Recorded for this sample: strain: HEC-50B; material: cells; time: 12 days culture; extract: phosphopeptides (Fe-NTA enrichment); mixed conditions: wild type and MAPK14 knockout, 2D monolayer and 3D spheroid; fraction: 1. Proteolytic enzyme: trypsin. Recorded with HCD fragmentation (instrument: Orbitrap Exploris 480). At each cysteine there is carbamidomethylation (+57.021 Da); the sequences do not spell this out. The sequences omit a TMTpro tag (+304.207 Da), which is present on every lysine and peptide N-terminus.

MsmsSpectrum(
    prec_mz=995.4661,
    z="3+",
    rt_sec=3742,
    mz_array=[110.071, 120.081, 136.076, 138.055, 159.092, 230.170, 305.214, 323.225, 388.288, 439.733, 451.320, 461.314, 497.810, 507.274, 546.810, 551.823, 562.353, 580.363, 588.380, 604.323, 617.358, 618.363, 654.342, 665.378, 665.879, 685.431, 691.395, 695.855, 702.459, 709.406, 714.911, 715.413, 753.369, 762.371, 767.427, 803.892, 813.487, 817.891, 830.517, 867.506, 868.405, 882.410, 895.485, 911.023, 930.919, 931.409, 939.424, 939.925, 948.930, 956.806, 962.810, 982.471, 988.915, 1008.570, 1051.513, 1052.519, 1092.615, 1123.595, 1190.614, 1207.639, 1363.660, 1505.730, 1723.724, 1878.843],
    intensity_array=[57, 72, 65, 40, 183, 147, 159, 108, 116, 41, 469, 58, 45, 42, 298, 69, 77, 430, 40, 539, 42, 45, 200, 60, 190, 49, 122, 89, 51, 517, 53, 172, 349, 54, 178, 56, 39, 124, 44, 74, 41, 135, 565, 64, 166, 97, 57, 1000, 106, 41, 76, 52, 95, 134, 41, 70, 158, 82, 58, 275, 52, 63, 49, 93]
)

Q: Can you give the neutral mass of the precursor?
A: From (m/z − 1.00728) × 3 we get 2983.376 Da.

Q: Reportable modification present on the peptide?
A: Yes. The peptide carries the following: phosphorylation on S10.

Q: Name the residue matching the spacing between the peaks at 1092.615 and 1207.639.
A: The peaks are 115.024 apart, matching aspartate (D) with residue mass 115.027.

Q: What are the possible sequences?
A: RIQQFDDGGS[Phospho]DEEDIWEEK
Match confidence: 99%

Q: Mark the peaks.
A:
y1 451.32
y2 580.36
y3 709.41
y4 895.49
y5 1008.57
y6 1123.60
b1 461.31
b3 702.46
b4 830.52
b6 1092.62
b6^2 546.81
b7 1207.64
b7^2 604.32
b13^2 931.41
b14^2 988.92
y2-H2O 562.35
y3-H2O 691.40
y4-NH3^2 439.73
y8-H2O 1363.66
b3-NH3 685.43
b4-NH3 813.49
b7-NH3 1190.61
b10-H3PO4^2 695.86
b11-H3PO4 1505.73
b11-H3PO4^2 753.37
b12-H3PO4^2 817.89
b13-H3PO4^2 882.41
b14-H3PO4 1878.84
b14-H3PO4^2 939.93
parent-H3PO4^3 962.81
imm. F 120.08
imm. W 159.09
cleaved tag 305.21

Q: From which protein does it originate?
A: Serine/threonine-protein phosphatase 6 regulatory subunit 3 (PPP6R3, Q5H9R7), residues 608 to 626.

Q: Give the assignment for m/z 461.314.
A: That's b1 at m/z 461.314, in other words the first residue (R), charge 1+.

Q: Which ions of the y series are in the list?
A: y1, y2, y3, y4, y5 and y6.

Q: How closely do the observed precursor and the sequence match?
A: m/z calculated: 995.4651. Resulting error: +1.0 ppm.